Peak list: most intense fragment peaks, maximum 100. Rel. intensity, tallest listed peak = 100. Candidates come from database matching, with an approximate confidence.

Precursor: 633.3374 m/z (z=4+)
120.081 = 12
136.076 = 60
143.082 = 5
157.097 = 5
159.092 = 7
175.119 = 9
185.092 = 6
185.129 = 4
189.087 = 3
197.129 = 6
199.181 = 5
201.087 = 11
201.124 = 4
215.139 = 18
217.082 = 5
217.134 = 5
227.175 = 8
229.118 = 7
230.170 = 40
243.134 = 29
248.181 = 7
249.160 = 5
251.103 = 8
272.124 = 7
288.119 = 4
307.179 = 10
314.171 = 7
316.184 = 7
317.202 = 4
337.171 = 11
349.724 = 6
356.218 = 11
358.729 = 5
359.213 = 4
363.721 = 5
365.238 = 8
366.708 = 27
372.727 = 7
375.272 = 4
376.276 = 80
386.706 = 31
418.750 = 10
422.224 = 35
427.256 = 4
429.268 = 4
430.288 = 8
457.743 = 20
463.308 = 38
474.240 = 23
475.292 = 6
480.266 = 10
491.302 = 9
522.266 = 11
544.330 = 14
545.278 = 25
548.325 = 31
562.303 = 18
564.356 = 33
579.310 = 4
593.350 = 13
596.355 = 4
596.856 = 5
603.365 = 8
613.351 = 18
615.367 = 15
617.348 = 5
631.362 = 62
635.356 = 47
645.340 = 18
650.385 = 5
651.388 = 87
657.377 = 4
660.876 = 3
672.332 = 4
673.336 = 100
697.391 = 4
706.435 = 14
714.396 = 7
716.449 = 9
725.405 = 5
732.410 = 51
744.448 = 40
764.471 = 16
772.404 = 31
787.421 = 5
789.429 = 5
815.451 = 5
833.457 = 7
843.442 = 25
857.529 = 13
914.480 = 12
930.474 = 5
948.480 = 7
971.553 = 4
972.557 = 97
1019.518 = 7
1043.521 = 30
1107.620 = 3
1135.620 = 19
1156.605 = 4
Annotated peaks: 230.170 cleaved tag, 272.124 internal AAE, 288.119 internal ADT, 314.171 internal AEI, 356.218 internal EIL, 359.213 b1+, 366.708 y5++, 376.276 y1+, 427.256 internal AEIL, 474.240 b2+, 491.302 y2+, 545.278 b3+, 548.325 y3+, 617.348 y4-H2O+, 635.356 y4+, 645.340 a4+, 673.336 b4+, 714.396 y5-H2O+, 732.410 y5+, 772.404 b5+, 815.451 y6-H2O+, 833.457 y6+, 843.442 b6+, 914.480 b7+, 930.474 y7-H2O+, 948.480 y7+, 1019.518 y8+, 1043.521 b8+, 1156.605 b9+
First choice: (tmt)-EDAQVAAEILEIADTPSGDK(tmt)
Confidence: 0.99
Formula: C103[13C]8H182N24[15N]2O40
Calculated monoisotopic mass: 2529.3216 Da
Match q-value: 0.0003
Source protein: Annexin A6 (ANXA6, P08133)
Residues whose order the peaks leave open: L10-I12
Apparently also in the isolation window: (tmt)-SINSILDYISTSK(tmt) [z=3] - 430.288 b2+, 463.308 y2+, 544.330 b3+, 564.356 y3+, 631.362 b4+, 651.388 y4+, 744.448 b5+, 764.471 y5+, 857.529 b6+, 972.557 b7+, 1135.620 b8+

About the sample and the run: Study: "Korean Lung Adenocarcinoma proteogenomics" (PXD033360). Source organism: Homo sapiens. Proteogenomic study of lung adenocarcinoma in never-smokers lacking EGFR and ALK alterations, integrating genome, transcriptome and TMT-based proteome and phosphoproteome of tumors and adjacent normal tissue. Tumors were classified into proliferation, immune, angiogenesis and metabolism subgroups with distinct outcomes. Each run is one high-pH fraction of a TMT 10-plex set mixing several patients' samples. Recorded for this sample: material: lung tissue; clinical group: never-smoker lung adenocarcinoma without EGFR or ALK alteration; extract: tryptic peptides, high-pH reversed-phase fraction, global proteome; fraction: 11. The peptides come from proteins digested with trypsin. Fragmentation was carried out by HCD, with Q Exactive as the instrument.